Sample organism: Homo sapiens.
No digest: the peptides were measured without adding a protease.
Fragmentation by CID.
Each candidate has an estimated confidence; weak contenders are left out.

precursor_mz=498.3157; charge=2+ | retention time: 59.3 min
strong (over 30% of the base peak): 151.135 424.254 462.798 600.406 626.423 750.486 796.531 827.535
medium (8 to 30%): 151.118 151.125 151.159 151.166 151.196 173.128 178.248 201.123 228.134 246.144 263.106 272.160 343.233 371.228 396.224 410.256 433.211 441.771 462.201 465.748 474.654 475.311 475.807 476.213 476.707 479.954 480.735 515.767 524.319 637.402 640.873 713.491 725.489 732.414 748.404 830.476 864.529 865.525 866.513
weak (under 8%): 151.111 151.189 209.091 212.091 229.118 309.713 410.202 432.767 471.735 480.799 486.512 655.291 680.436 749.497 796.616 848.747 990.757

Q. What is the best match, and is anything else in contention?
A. APNLKILNL
ID confidence: 0.99

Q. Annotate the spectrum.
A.
* 228.134 = y2-H2O
* 229.118 = y2-NH3
* 246.144 = y2
* 396.224 = b4
* 424.254 = b8-NH3(2+)
* 432.767 = b8(2+)
* 462.798 = y8(2+)
* 524.319 = b5
* 600.406 = y5
* 637.402 = b6
* 713.491 = y6
* 750.486 = b7
* 827.535 = y7
* 864.529 = b8
* 865.525 = b8+i
Further peaks fit a co-eluting peptide: TVAVPLVGKL, 2+, precursor 498.83. Ions: b2 201.123, b3 272.160, b4 371.228, y6 626.423, b7 680.436, y7 725.489, y8 796.531